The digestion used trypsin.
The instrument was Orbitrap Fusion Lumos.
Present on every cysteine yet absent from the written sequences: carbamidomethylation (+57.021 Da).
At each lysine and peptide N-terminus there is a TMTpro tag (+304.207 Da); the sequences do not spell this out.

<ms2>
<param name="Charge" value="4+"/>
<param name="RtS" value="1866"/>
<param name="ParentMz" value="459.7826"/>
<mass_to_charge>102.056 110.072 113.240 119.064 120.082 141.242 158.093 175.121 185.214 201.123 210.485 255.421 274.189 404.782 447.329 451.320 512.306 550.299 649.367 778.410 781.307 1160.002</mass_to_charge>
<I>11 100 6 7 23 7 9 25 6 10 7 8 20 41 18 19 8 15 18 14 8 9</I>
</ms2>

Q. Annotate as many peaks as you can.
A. 175.121 [y(1) +R], 274.189 [y(2) +V], 550.299 [y(4) +FE], 649.367 [y(5) +V], 778.410 [y(6) +E], 404.782 [b(2)++ +KA], 158.093 [y(1)-NH3], 102.056 [Imm-E], 110.072 [Imm-H], 120.082 [Imm-F]

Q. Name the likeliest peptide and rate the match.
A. KAIHEVFEVR
Confidence: confident, 99%